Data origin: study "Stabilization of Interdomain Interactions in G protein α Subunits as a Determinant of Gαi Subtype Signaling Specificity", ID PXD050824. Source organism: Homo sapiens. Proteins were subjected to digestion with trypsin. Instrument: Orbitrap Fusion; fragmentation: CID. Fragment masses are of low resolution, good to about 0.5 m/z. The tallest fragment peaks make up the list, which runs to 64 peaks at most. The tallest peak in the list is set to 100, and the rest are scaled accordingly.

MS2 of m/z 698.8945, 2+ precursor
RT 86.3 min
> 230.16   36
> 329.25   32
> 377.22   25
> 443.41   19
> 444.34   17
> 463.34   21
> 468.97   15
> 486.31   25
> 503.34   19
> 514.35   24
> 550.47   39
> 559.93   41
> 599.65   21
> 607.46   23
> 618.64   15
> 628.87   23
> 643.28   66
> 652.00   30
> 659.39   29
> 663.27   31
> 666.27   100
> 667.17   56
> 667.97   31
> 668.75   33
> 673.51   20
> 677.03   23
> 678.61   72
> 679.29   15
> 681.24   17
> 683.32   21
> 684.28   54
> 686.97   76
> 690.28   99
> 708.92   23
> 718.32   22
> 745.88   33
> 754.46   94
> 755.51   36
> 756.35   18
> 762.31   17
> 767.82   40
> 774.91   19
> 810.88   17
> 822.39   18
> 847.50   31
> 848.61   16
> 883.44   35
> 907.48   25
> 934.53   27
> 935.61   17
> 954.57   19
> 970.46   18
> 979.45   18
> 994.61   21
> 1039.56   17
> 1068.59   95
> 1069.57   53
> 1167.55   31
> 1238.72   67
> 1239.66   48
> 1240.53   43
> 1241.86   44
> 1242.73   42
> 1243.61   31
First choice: (+229.16)-VNAEGFSSK(+229.16)
P(correct): 99%
Modifications: a TMT 6/10/11-plex tag on the N-terminus and a TMT 6/10/11-plex tag on K9; Molecular formula: C56[13C]8H103N13[15N]2O19; Monoisotopic mass: 1395.7764 Da; Mass error: -1.4 ppm; Intensity explained: 35%; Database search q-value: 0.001; Precursor neutral mass: 1395.774 Da; Residues the ladder does not order: G5-F6, S8-K9
Fragment matches:
mz,ion
690.28,precursor-H2O++
1068.59,y8
754.46,y5
643.28,b4
1069.57,y8 isotope
550.47,y3
755.51,y5 isotope
883.44,y6
329.25,b1
847.50,b6
934.53,b7
486.31,a3
514.35,b3
683.32,b5-NH3
463.34,y2
443.41,b2
954.57,y7
935.61,b7 isotope
848.61,b6 isotope